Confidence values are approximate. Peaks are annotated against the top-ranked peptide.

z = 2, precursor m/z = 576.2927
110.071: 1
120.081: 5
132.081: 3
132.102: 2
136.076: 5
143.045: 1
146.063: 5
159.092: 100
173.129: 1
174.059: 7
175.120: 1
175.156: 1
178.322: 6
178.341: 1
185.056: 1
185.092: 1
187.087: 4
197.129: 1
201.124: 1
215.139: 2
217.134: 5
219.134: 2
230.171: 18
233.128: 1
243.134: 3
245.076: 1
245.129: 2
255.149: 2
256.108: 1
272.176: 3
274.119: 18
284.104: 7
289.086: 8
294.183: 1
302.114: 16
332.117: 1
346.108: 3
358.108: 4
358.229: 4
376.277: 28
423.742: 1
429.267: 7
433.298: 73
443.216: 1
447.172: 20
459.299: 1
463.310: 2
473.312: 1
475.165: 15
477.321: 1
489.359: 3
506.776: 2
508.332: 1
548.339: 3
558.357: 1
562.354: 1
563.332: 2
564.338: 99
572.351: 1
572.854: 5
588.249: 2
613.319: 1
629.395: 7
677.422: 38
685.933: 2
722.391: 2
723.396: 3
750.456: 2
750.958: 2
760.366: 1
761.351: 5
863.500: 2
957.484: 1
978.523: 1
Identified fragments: 376.277 (y1 +K[+229.1629]), 433.298 (y2 +G), 564.338 (y3 +M), 677.422 (y4 +L), 863.500 (y5 +W), 978.523 (y6 +D), 174.059 (b1 +[+42.0106]-M), 289.086 (b2 +D), 475.165 (b3 +W), 588.249 (b4 +L), 423.742 (y5-NH3++), 146.063 (a1), 447.172 (a3), 274.119 (DW-CO internal), 302.114 (DW internal), 159.092 (immonium W), 230.171 (whole tag)
Sequence: [+42.0106]-MDWLMGK[+229.1629]
Confidence: 99%
PTMs: acetylation on the N-terminus and a TMT 6/10/11-plex tag on K7
Molecular formula: C49[13C]4H83N10[15N]O13S2
Matched intensity: 76%
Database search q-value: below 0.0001

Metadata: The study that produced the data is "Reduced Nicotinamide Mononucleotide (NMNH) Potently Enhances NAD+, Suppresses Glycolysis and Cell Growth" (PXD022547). Sample origin: Homo sapiens. Conditions of this sample: material: cultured cells. Enzymatic digestion was performed using trypsin. The measurements used Orbitrap Fusion Lumos as the mass spectrometer and HCD for fragmentation.